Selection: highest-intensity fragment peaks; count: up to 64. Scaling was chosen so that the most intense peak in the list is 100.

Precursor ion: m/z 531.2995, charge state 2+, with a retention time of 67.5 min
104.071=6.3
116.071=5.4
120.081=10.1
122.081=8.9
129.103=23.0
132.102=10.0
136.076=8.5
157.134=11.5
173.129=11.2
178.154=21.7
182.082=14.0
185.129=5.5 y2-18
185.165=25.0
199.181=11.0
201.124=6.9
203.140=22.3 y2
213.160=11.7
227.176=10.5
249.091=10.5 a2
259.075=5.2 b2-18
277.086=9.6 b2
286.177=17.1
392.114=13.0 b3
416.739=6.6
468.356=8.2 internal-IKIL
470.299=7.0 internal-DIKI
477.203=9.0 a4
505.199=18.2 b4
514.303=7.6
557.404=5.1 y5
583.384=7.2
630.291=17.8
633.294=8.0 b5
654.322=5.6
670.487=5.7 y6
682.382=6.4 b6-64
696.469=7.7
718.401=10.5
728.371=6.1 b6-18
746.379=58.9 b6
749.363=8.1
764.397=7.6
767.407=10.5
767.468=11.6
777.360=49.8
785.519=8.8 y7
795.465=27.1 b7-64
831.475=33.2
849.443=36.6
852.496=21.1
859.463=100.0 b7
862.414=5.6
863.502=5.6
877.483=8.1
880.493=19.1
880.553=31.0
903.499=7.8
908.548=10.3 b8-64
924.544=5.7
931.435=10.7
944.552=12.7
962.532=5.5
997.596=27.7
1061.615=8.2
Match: M[Oxidation]EDIKILIA, 99%
Mass error: +0.6 ppm
Share of listed intensity explained: 36%
Cleavages seen: 6 of 8
Protein match: Hypoxia-inducible factor 1-alpha (HIF1A, Q16665)

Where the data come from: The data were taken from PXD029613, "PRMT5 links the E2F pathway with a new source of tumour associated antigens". In terms of species, the sample is from Homo sapiens. The sample: strain: HCT116; material: colon cancer cells. The peptides under study were measured in the absence of a protease digestion step. Spectra from Orbitrap Fusion Lumos.